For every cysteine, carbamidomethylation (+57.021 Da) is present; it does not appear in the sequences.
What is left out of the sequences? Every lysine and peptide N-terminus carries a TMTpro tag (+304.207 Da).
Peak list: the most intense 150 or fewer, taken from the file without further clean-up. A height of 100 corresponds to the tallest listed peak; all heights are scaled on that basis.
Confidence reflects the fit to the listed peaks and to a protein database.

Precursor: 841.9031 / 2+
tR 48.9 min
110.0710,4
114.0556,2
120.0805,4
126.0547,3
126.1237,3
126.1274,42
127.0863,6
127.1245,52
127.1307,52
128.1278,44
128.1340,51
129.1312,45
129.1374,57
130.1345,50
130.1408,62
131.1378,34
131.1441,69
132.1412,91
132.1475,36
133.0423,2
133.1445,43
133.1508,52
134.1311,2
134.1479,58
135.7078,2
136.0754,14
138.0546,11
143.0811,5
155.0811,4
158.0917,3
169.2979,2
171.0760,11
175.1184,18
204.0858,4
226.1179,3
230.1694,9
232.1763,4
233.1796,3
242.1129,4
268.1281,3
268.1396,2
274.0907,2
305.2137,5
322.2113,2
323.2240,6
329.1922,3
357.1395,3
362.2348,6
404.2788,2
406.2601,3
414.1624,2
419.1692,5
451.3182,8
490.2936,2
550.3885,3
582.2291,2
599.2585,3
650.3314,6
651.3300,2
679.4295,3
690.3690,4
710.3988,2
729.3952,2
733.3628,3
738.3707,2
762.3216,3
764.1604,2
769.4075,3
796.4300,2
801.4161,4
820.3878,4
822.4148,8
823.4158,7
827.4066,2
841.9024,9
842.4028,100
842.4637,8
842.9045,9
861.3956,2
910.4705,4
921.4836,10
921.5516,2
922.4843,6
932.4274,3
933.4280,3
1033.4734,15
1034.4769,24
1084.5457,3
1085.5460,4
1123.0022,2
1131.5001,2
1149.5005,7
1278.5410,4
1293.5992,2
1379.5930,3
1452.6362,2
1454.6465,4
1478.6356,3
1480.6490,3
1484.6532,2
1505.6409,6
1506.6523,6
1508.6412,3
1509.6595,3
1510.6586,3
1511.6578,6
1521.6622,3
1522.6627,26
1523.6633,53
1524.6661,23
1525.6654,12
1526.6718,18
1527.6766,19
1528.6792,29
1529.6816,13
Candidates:
* TEDTAVYYCTR | 0.99
Modifications: only the fixed ones | Formula: C66[13C]7H112N16[15N]2O25S | Precursor error: -1.5 ppm | Bonds covered: 7 of 10 | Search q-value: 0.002 | Precursor neutral mass: 1681.792 Da | Order taken from the database: E2-D3, Y8-T10
Peak annotations:
reporter: 126.1237
reporter: 126.1274
reporter: 127.1245
reporter: 127.1307
reporter: 128.1278
reporter: 128.1340
reporter: 129.1312
reporter: 129.1374
reporter: 130.1345
reporter: 130.1408
reporter: 131.1378
reporter: 131.1441
reporter: 132.1412
reporter: 132.1475
imm. C(cam): 133.0423
reporter: 133.1445
reporter: 133.1508
reporter: 134.1479
imm. Y: 136.0754
y1-NH3: 158.0917
y1: 175.1184
tag ion: 305.2137
b1: 406.2601
y3-NH3: 419.1692
y4-NH3: 582.2291
y4: 599.2585
b3: 650.3314
b3 13C: 651.3300
b4-H2O: 733.3628
y5: 762.3216
b5: 822.4148
b5 13C: 823.4158
precursor 2+: 841.9024
y6: 861.3956
b6: 921.4836
b6 13C: 922.4843
y7: 932.4274
y7 13C: 933.4280
y8: 1033.4734
b7: 1084.5457
b7 13C: 1085.5460

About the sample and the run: Sample species: Homo sapiens. Enzymatic digestion was performed using trypsin. Instrument: Orbitrap Exploris 480, HCD.